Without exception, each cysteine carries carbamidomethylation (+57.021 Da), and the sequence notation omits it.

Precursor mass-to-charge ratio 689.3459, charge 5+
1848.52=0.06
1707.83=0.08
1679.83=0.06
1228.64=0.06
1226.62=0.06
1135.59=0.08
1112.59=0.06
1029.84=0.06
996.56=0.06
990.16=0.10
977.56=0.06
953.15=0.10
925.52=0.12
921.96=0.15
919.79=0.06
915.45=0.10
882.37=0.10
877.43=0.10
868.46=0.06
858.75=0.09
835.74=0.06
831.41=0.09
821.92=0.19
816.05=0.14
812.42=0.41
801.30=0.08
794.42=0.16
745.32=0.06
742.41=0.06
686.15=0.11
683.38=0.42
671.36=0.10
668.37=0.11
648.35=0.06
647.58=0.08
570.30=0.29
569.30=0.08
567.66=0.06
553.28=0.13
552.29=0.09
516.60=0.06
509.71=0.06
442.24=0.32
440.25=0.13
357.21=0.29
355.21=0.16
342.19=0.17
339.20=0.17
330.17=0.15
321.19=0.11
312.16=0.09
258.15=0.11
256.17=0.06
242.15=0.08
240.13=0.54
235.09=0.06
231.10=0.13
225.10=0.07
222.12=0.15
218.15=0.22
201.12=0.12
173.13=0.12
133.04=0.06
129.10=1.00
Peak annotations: 218.15 y2 +AK; 355.21 y3 +H; 442.24 y4 +S; 570.30 y5 +Q; 683.38 y6 +L; 342.19 y6++; 812.42 y7 +E; 925.52 y8 +L; 996.56 y9 +A; 1226.62 y11 +DD; 821.92 y14++ +CKK; 921.96 y16++ +AE; 919.79 y25+++; 258.15 b2 +EK; 357.21 b3 +V; 129.10 y1-H2O; 201.12 y2-NH3; 552.29 y5-H2O; 553.28 y5-NH3; 794.42 y7-H2O; 877.43 y15-H2O++; 240.13 b2-H2O; 339.20 b3-H2O; 440.25 b4-H2O; 569.30 b5-H2O; 668.37 b6-H2O; 225.10 int(SH); 231.10 int(TE); 242.15 int(LQ); 312.16 int(VTE-H2O); 330.17 int(VTE); 133.04 imm(C(cam))
Likeliest peptide: EKVTEVALKGEGTEEAECKKDDALELQSHAK
ID confidence: 0.90
PTMs: only the fixed ones
Calculated mass: 3441.6933 Da
Precursor mass error: -0.1 ppm
Matched intensity: 71%
Cleavages seen: 14 of 30
From protein: A-kinase anchor protein 12 (AKAP12, Q02952)
Stretches of unproven order: E1-K2, T4-V6, A7-E15, A16-E17, C18-K20, A30-K31

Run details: In terms of species, the sample is from Homo sapiens. Sample conditions: clinical group: histologically normal; time: fetal; material: ovary; extract: basic reversed-phase peptide fractionation; method: basic reversed-phase fractionation, LTQ Orbitrap Elite; fraction: 21. The protein sample was treated with trypsin for digestion. Fragmentation by HCD.